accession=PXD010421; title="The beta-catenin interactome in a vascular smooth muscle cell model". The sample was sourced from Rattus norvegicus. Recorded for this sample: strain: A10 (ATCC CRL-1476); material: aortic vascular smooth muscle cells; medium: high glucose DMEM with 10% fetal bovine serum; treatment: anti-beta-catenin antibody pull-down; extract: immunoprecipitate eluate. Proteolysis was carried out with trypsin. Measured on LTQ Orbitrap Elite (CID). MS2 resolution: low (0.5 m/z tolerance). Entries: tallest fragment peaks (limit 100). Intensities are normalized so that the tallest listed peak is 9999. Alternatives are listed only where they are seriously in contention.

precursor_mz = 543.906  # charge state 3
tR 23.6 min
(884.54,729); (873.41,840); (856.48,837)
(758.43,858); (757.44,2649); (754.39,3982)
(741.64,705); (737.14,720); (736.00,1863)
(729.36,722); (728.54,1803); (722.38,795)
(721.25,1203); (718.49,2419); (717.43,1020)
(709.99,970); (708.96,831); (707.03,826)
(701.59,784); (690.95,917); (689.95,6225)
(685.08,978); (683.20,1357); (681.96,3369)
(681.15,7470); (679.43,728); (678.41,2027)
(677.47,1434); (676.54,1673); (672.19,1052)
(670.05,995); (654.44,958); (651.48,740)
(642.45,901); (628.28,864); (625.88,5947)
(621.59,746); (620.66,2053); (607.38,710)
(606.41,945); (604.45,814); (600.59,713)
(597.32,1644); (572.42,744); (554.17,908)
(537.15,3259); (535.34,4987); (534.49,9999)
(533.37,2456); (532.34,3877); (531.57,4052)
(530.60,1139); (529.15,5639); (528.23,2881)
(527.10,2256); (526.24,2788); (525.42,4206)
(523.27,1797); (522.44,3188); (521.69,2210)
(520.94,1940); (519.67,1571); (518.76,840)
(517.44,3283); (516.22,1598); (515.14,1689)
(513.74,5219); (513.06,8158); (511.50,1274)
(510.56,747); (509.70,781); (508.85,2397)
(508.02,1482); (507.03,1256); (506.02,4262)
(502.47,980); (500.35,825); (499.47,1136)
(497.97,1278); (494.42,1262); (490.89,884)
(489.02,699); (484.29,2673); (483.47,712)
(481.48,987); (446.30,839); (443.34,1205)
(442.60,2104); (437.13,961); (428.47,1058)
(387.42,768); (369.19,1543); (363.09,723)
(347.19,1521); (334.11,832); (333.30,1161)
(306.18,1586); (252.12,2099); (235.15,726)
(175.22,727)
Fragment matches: 175.22 y1 +R, 347.19 y3 +GD, 484.29 y4 +H, 597.32 y5 +L, 757.44 y6 +C(cam), 856.48 y7 +V, 625.88 y10^2 +FSC(cam), 689.95 y11^2 +Q, 506.02 y12^3 +H, 252.12 b2 +(cam)-GH, 873.41 b7, 517.44 b8^2 +C(cam), 642.45 b10^2 +LH, 728.54 b12^2 +GD
First choice: (cam)-GHQFSC(cam)VC(cam)LHGDR, 55%; alternatively GH(cam)QFSC(cam)VC(cam)LHGDR, 15%
Positional isomers that this scan does not fully resolve.